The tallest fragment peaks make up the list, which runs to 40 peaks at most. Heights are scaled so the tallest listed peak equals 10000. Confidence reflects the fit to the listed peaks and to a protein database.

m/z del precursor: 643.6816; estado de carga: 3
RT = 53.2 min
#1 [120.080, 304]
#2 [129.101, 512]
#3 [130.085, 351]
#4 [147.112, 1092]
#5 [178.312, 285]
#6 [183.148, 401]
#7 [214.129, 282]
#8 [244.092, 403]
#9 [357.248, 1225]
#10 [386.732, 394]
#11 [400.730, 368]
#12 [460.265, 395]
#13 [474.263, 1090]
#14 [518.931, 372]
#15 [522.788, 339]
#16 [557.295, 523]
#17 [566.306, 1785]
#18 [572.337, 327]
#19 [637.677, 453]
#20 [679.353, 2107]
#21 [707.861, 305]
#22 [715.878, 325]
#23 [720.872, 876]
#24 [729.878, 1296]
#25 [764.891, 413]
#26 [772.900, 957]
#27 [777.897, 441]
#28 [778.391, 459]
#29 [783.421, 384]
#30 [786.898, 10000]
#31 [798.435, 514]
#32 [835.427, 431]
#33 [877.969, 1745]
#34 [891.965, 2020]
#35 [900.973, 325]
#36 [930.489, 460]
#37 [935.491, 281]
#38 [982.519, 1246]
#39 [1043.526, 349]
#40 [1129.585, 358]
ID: RRNPYIFPSPETNPLK
Probability correct: 0.99
Modifications: none
Chemical formula: C88H137N25O24
Calculated mass: 1928.0268 Da
Mass error: -2.0 ppm
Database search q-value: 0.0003
Order taken from the database: R1-N3, P4-I6, P10-E11
Annotated peaks: 786.898 b13²⁺, 679.353 b11²⁺, 891.965 b15²⁺, 566.306 b9²⁺, 877.969 y15-H2O²⁺, 729.878 b12²⁺, 982.519 y9, 357.248 y3, 147.112 y1, 474.263 b7²⁺, 720.872 b12-H2O²⁺, 557.295 b9-H2O²⁺, 798.435 y7, 129.101 y1-H2O, 930.489 b7-NH3, 778.391 b13-NH3²⁺, 637.677 parent-H2O³⁺, 777.897 b13-H2O²⁺, 835.427 b14²⁺, 783.421 b6-NH3, 400.730 b6²⁺, 1129.585 y10, 130.085 y1-NH3, 522.788 b8²⁺, 572.337 y5, 120.080 Imm-F, 214.129 b3²⁺

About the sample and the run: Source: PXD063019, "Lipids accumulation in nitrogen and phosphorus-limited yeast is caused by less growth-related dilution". Organisms in this study: Yarrowia lipolytica and Rhodotorula toruloides. Sample details: strain: IFO0880; material: cells; method: label-free data-dependent acquisition, Orbitrap Fusion Lumos. The proteins underwent trypsin digestion. Fragmentation | HCD.